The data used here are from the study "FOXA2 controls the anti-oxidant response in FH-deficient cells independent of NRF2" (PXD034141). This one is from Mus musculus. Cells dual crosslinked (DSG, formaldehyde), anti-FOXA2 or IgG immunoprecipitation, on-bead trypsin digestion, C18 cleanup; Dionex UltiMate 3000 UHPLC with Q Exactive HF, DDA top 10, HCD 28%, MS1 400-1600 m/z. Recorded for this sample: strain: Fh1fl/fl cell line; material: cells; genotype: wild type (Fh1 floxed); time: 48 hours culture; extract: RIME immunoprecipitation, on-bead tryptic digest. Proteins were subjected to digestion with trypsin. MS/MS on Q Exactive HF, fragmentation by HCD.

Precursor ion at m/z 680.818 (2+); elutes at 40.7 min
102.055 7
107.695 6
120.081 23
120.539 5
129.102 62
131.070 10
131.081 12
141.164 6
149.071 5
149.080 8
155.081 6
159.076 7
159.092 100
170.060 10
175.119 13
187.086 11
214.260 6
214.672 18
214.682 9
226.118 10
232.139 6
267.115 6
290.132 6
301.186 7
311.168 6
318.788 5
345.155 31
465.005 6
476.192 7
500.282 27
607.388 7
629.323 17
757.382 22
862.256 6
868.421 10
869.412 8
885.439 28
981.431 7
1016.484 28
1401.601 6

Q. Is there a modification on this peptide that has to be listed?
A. No, nothing to report.

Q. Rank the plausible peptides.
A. {"SAWMQQEPVER": "99%"}

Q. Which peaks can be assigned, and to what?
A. {"y1": 175.12, "y4": 500.28, "y5": 629.32, "y6": 757.38, "y7": 885.44, "y8": 1016.48, "b2": 159.08, "b3": 345.16, "b4": 476.19, "y7-NH3": 868.42, "a2": 131.08, "Imm-E": 102.06, "Imm-W": 159.09}